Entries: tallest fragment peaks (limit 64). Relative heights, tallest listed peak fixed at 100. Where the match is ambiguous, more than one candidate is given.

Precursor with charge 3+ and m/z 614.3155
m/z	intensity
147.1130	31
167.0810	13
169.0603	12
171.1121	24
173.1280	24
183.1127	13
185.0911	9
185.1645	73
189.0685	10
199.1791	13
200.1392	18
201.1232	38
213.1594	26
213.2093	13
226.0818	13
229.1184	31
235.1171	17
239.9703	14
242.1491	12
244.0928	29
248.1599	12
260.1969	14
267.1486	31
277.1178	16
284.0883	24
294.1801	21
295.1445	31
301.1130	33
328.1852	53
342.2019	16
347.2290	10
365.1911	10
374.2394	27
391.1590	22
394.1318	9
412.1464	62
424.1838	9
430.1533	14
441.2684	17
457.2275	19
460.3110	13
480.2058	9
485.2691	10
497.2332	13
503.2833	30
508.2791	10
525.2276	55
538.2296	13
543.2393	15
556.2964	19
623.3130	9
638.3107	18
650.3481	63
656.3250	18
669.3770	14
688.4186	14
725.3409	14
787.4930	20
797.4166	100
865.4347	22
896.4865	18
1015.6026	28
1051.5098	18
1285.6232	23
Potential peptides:
1) EGDQLLSTTVFFENIK [very strong, 99%]
Mods: none; Precursor mass error: -0.4 ppm; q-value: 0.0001; Protein's organism: Homo sapiens; Observed mass: 1839.925 Da; Order taken from the database: E1-Q4, S7-T9
Ions assigned:
147.1130: y1
260.1969: y2
374.2394: y3
503.2833: y4
650.3481: y5
797.4166: y6
896.4865: y7
430.1533: b4
543.2393: b5
656.3250: b6
485.2691: y4-18
169.0603: b2-18
284.0883: b3-18
412.1464: b4-18
525.2276: b5-18
638.3107: b6-18
725.3409: b7-18
301.1130: int GDQ
391.1590: int FEN
424.1838: int FFE
538.2296: int FFEN

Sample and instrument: Sample organism: Homo sapiens. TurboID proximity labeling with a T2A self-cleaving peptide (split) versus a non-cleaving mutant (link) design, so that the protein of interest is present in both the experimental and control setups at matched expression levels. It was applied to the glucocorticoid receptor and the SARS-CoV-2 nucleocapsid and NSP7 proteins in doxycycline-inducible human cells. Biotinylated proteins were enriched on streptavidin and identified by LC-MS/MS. Conditions of this sample: material: cells; extract: streptavidin pull-down of biotinylated proteins. The protease used was trypsin. Instrument for these spectra: Q Exactive HF. Peaks come from MaxQuant's processed lists, in which most multiply charged fragments are given as 1+.